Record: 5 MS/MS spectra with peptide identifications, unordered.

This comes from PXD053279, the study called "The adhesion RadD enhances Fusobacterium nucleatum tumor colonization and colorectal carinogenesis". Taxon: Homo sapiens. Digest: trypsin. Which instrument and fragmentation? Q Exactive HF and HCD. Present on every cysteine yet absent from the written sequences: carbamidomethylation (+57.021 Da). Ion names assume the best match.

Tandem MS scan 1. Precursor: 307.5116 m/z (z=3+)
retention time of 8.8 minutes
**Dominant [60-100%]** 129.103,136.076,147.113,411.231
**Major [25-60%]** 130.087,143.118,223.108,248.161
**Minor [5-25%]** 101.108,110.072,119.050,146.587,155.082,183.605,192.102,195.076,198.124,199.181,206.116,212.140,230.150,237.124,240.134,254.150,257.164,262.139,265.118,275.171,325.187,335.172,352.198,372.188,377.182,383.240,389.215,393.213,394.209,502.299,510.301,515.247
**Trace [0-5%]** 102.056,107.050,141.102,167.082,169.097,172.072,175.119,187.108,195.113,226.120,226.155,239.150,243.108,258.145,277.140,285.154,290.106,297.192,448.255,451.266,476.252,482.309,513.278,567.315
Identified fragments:
- y1, 147.113
- y2, 248.161
- y3^2+, 206.116
- y5, 567.315
- b2, 257.164
- b4, 411.231
- b5, 510.301
- y1-H2O, 129.103
- y1-NH3, 130.087
- y2-H2O, 230.150
- y3-H2O, 393.213
- b2-H2O, 239.150
- b2-NH3, 240.134
- b3-NH3^2+, 169.097
- b4-NH3, 394.209
- a4, 383.240
- a5, 482.309
- internal PG, 155.082
- internal YT-CO, 237.124
- internal PGV, 254.150
- internal YT, 265.118
- internal K(me)PG, 297.192
- imm K, 101.108
- imm Y, 136.076
Proposed sequence: NK(me)PGVYTK, probability 85%
Formula: C42H69N11O12
Cleavages seen: 6 of 7
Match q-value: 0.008

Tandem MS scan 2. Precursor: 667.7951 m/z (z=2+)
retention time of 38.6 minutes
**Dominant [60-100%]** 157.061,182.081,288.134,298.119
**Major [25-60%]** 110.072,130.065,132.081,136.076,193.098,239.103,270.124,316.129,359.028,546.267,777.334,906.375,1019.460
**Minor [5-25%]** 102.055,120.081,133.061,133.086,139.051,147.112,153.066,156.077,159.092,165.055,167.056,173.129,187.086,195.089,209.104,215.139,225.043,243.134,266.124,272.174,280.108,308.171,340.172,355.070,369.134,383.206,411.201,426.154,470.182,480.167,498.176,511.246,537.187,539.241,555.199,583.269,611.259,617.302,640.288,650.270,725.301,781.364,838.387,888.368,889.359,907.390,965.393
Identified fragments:
- y1, 182.081
- y2, 239.103
- y5, 546.267
- y6, 617.302
- y7, 777.334
- y8, 906.375
- y9, 1019.460
- b2, 316.129
- y8-H2O, 888.368
- b2-H2O, 298.119
- b3-H2O, 411.201
- b8-H2O, 965.393
- a1, 102.055
- a2, 288.134
- internal HG, 195.089
- internal AH, 209.104
- internal IE-CO, 215.139
- internal IE, 243.134
- internal AHG, 266.124
- internal HGI, 308.171
- internal CAH, 369.134
- internal CAHG, 426.154
- internal ECAH, 498.176
- imm H, 110.072
- imm Y, 136.076
- imm W, 159.092
Proposed sequence: EWIECAHGIGY, probability 99%
Formula: C60H83N15O18S
Cleavages seen: 7 of 10
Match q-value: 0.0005
Organism: Homo sapiens

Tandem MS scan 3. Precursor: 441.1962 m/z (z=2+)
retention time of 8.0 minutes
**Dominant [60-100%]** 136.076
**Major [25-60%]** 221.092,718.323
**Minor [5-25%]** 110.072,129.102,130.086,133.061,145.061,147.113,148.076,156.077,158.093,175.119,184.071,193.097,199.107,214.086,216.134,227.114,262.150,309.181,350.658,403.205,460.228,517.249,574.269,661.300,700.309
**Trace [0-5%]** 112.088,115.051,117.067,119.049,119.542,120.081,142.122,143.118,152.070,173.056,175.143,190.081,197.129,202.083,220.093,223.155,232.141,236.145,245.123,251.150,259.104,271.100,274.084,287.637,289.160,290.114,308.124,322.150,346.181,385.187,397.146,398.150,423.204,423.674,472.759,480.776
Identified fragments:
- y1, 175.119
- y2, 232.141
- y3, 289.160
- y4, 346.181
- y5, 403.205
- y6, 460.228
- y7, 517.249
- y8, 574.269
- y8^2+, 287.637
- y9, 661.300
- y10, 718.323
- b2, 221.092
- b3, 308.124
- y1-NH3, 158.093
- y9-H2O^2+, 322.150
- y10-H2O, 700.309
- y10-H2O^2+, 350.658
- b3-H2O, 290.114
- a2, 193.097
- internal GG, 115.051
- internal GS-CO, 117.067
- internal GS, 145.061
- internal GSG-H2O, 184.071
- internal GSG, 202.083
- internal GSGG, 259.104
- imm R-NH3, 112.088
- imm Y, 136.076
Proposed sequence: YGSGGGGGGGR, probability 99%
Formula: C34H52N14O14
Cleavages seen: 10 of 10
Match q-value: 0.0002
Organism: Homo sapiens

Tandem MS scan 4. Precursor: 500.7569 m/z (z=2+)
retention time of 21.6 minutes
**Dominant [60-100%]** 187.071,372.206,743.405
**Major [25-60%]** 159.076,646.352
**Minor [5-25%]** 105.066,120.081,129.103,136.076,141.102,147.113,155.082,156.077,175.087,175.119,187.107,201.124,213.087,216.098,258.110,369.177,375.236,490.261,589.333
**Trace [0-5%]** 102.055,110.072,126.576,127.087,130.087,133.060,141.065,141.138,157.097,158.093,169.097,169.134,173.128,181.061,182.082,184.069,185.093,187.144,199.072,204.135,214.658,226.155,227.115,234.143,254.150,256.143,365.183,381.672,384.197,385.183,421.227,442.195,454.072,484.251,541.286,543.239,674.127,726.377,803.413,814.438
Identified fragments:
- y1, 175.119
- y3, 375.236
- y4, 490.261
- y5, 589.333
- y6, 646.352
- y7, 743.405
- y7^2+, 372.206
- y8, 814.438
- b2, 187.071
- b3, 258.110
- y1-NH3, 158.093
- y7-NH3, 726.377
- a2, 159.076
- internal PG-CO, 127.087
- internal GV-CO, 129.103
- internal AP-CO, 141.102
- internal PG, 155.082
- internal GV, 157.097
- internal AP, 169.097
- internal LS-CO, 173.128
- internal LS, 201.124
- internal PGV, 254.150
- internal PGVD, 369.177
Proposed sequence: DAAPGVDLSR, probability 99%
Formula: C41H69N13O16
Cleavages seen: 7 of 9
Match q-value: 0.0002

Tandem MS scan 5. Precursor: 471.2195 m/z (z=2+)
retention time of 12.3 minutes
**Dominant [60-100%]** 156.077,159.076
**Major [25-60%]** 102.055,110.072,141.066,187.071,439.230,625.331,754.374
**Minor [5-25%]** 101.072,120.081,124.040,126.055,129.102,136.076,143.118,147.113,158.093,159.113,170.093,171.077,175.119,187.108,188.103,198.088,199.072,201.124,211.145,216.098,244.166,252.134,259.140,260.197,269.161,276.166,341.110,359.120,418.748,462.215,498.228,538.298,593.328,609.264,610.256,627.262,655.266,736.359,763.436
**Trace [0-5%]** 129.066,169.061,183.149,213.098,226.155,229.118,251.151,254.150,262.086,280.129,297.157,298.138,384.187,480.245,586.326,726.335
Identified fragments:
- y1, 156.077
- y2, 269.161
- y3, 384.187
- y4, 498.228
- y5, 627.262
- y6, 726.335
- b2, 216.098
- y2-H2O, 251.151
- y5-H2O, 609.264
- y5-NH3, 610.256
- b2-H2O, 198.088
- b2-NH3, 199.072
- b3-H2O, 297.157
- b3-NH3, 298.138
- b6-H2O, 655.266
- a1, 101.072
- a2, 188.103
- prec-H2O^2+, 462.215
- internal END-H2O, 341.110
- internal END, 359.120
- imm E, 102.055
- imm H, 110.072
Proposed sequence: QSVENDIH, probability 99%
Formula: C38H60N12O16
Cleavages seen: 6 of 7
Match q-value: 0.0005
Organism: Homo sapiens